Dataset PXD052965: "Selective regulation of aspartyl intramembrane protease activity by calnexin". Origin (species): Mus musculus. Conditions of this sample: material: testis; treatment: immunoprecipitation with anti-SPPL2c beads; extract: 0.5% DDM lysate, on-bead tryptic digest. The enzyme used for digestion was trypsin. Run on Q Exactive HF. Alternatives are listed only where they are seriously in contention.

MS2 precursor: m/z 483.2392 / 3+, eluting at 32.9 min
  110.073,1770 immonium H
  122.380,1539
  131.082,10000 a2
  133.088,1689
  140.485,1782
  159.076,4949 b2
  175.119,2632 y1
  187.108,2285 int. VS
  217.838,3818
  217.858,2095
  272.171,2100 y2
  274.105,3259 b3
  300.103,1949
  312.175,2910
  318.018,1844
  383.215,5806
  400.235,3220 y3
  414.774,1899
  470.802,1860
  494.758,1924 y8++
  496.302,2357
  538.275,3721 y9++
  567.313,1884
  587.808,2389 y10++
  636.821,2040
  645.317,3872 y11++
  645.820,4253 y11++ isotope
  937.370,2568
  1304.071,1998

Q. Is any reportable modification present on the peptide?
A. Modifications to report: none.

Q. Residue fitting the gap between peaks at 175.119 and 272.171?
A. The residue mass of proline (P) is 97.053, which matches the gap of 97.052.

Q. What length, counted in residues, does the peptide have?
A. Residues: 13.

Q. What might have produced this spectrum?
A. SADVSLNSHHQPR
ID confidence: 0.99

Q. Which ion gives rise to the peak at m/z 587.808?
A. The ion y10++ gives the peak at m/z 587.808; it corresponds to the last 10 residues (VSLNSHHQPR), charge 2+.

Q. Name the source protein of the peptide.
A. Predicted gene, 56924 (Gm56924, A0A8V5KY98), residues 116 to 128.